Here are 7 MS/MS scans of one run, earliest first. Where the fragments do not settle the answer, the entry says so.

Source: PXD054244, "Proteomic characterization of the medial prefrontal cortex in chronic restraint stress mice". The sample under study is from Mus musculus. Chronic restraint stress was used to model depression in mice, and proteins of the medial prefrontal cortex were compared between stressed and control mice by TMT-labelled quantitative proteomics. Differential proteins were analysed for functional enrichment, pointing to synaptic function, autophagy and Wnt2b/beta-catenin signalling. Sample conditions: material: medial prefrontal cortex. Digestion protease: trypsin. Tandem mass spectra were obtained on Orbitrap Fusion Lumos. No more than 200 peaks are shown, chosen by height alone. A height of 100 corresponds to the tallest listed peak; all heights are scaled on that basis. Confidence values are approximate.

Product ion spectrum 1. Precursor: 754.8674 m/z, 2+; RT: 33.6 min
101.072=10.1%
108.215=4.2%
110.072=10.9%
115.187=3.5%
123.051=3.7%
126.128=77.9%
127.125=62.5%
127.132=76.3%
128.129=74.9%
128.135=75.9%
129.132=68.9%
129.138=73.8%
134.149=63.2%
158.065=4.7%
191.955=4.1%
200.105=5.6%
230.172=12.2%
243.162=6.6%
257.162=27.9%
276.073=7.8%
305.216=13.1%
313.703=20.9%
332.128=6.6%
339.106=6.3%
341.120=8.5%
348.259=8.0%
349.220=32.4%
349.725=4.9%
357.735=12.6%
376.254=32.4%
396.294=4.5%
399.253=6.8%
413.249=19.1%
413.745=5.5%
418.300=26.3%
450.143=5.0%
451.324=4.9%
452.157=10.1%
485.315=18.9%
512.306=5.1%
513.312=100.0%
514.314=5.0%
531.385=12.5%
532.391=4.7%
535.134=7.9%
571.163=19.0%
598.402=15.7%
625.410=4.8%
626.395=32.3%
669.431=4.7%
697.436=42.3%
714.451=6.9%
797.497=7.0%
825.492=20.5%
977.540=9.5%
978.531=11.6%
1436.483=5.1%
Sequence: no confident match
Neutral mass: 1507.720 Da

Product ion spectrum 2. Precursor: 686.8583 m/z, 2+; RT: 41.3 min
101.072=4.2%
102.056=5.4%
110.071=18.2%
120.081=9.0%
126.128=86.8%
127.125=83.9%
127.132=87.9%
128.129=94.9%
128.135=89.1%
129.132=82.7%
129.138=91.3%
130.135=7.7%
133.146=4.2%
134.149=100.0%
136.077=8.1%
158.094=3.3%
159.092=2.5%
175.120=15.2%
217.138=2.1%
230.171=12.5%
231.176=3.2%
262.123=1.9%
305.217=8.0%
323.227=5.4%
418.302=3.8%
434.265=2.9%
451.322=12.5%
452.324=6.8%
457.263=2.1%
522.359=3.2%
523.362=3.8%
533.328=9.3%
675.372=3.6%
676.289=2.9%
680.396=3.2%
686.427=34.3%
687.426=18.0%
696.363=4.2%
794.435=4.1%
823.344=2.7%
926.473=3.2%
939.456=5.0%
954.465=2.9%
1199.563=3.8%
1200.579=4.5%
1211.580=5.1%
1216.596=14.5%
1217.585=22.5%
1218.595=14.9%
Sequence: (+304.21)-EVFNC(+57.02)MLR - 90%
Modifications: a TMTpro tag on the N-terminus and carbamidomethylation on C5; Formula: C53[13C]7H98N14[15N]2O16S2; Protein match: CCR4-NOT transcription complex subunit 1 (Cnot1, Q6ZQ08); Protein's organism: Mus musculus; Neutral mass: 1371.702 Da; Order not fixed by the main ion series: M6-L7
Matched peaks:
134.15,reporter
128.13,reporter
129.14,reporter
128.14,reporter
127.13,reporter
126.13,reporter
127.13,reporter
129.13,reporter
175.12,y1
533.33,b2
120.08,Imm-F
305.22,tag ion
130.14,reporter
102.06,Imm-E
939.46,y7
133.15,reporter
794.44,b4
158.09,y1-NH3
926.47,a5
680.40,b3
954.47,b5
676.29,y5-NH3

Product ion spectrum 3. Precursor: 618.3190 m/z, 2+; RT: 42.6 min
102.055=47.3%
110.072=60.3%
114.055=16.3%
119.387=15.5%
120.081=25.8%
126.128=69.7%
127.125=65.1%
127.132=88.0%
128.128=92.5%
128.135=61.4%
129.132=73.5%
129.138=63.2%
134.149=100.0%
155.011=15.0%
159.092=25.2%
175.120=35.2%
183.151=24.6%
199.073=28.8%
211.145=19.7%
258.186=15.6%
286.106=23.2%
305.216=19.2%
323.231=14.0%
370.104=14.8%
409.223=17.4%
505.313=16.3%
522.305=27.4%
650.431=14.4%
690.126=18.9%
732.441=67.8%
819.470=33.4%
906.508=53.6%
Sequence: (+42.01)-ASESSPLLAYR - 95%
Modifications: acetylation on the N-terminus; Formula: C54H86N14O19; Protein match: Solute carrier family 12 member 9 (Slc12a9, Q99MR3); Protein's organism: Mus musculus; Neutral mass: 1234.623 Da; Order not fixed by the main ion series: S2-E3, P6-L7, A9-Y10
Matched peaks:
134.15,reporter
128.13,reporter
127.13,reporter
129.13,reporter
126.13,reporter
732.44,y6
127.13,reporter
129.14,reporter
128.14,reporter
906.51,y8
102.06,Imm-E
175.12,y1
819.47,y7
522.31,y4
409.22,y3
114.06,b1

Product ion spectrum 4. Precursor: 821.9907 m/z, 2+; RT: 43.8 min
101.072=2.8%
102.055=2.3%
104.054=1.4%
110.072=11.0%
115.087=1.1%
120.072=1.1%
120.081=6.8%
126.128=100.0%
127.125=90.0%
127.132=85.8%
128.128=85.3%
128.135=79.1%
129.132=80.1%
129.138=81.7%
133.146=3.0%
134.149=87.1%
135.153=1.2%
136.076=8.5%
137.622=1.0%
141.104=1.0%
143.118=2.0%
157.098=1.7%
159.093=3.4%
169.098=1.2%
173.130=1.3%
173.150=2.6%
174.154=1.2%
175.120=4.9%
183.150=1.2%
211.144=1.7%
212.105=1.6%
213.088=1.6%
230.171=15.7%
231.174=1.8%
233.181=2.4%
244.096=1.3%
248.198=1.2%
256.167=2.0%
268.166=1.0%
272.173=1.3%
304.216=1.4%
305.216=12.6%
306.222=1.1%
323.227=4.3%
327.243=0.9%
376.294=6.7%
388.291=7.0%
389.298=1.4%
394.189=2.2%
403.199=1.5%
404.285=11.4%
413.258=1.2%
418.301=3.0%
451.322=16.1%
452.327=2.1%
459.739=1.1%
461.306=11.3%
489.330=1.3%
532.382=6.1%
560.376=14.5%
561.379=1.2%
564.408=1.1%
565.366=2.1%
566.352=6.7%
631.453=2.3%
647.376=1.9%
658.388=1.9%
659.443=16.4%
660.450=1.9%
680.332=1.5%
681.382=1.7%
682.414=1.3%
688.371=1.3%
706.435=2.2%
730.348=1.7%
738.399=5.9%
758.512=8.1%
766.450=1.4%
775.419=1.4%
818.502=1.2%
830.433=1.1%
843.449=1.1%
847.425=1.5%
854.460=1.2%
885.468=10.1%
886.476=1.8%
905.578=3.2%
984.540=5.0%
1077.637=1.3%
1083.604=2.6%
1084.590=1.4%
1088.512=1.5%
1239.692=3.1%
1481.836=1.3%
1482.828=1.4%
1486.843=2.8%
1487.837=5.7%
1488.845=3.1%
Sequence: not identified
Neutral mass: 1641.967 Da

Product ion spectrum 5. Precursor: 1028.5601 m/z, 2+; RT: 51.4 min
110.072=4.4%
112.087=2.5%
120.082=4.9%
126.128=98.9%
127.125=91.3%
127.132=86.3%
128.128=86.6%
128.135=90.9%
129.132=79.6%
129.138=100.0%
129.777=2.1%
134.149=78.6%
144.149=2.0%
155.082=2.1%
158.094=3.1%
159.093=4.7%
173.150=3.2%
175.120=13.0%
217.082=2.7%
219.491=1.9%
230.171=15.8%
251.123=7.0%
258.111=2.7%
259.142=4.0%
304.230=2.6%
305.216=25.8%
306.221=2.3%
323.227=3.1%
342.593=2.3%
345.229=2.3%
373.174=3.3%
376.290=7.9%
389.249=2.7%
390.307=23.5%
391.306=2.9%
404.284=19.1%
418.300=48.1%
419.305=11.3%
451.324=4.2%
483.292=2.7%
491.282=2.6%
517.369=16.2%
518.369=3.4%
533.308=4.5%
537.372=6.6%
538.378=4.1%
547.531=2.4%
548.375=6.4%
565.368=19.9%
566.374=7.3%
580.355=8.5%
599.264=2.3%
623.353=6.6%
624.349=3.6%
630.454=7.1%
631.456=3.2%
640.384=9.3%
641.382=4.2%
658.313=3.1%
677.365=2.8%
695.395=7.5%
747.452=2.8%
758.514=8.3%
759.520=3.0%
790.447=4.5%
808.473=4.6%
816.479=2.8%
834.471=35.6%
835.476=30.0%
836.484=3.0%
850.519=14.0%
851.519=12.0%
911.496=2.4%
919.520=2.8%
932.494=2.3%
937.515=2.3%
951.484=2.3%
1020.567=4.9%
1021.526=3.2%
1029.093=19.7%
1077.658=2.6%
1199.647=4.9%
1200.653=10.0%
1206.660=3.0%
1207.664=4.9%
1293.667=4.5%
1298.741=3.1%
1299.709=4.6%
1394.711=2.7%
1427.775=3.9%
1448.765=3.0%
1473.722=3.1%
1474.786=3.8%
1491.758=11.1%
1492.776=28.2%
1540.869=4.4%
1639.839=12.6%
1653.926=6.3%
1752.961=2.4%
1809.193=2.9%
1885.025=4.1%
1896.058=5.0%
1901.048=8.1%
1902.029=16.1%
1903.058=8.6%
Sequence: (+304.21)-LFPTSSVADSTLGSLTR - 80%
Neutral mass: 2055.106 Da
Matched peaks:
129.14,reporter
126.13,reporter
127.13,reporter
128.14,reporter
128.13,reporter
127.13,reporter
129.13,reporter
134.15,reporter
418.30,b1
834.47,y8
835.48,y8 13C
305.22,tag ion
390.31,a1
565.37,b2
175.12,y1
419.31,b1 13C
1491.76,y15
566.37,b2 13C
537.37,a2
120.08,Imm-F
1293.67,y13
533.31,y5
538.38,a2 13C
259.14,y2-NH3
373.17,PTSS internal
158.09,y1-NH3
836.48,y8 13C2
919.52,b6-H2O
747.45,y7
1394.71,y14
389.25,y3
112.09,Imm-R-NH3
937.52,b6
306.22,tag ion 13C

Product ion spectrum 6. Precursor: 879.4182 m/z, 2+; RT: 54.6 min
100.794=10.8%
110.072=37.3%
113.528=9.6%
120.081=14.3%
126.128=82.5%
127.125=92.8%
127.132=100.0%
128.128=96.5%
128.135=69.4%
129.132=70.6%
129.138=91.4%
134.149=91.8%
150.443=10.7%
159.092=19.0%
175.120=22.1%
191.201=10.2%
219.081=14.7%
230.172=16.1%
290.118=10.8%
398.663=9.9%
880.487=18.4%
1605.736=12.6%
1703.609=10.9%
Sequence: unassigned
Neutral mass: 1756.822 Da

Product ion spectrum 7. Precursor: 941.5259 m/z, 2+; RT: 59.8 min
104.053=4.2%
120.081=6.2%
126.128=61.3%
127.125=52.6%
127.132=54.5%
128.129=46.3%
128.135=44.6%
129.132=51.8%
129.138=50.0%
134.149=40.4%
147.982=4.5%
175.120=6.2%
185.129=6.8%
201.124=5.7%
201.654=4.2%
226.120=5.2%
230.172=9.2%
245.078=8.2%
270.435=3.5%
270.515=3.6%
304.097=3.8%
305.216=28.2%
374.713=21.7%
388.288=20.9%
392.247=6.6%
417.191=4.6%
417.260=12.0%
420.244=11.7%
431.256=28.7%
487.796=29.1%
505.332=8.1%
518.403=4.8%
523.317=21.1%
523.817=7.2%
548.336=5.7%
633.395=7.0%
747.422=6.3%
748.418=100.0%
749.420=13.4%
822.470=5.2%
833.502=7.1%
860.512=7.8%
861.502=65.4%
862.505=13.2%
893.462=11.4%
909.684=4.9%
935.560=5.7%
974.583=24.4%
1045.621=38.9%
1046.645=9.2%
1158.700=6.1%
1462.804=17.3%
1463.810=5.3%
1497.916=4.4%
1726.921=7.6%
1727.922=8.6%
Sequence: unknown
Neutral mass: 1881.037 Da